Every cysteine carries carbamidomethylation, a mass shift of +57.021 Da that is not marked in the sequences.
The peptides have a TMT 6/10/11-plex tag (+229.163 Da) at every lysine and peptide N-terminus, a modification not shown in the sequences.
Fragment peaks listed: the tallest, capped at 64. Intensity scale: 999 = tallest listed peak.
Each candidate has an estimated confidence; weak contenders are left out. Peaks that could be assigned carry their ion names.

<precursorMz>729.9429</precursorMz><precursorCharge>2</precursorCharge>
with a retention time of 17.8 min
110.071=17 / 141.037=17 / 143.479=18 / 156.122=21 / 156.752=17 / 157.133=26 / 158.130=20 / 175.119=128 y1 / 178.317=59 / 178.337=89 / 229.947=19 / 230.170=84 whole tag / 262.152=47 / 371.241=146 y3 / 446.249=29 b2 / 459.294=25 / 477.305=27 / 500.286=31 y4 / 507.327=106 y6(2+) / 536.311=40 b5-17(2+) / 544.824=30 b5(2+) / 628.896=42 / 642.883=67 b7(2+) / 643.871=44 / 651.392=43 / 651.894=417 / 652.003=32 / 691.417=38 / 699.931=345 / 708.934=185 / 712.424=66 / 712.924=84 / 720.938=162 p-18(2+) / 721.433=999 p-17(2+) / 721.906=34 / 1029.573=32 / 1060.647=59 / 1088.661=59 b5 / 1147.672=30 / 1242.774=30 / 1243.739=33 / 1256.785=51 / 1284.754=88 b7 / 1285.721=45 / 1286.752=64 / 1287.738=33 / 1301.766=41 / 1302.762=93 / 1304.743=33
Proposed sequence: SEKREPVR (moderate)
Precursor neutral mass: 1457.871 Da

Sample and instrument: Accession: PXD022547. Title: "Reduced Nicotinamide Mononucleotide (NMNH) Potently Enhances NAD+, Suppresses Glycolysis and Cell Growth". Sample species: Homo sapiens. The protease here was trypsin. Instrument: Orbitrap Fusion Lumos, HCD.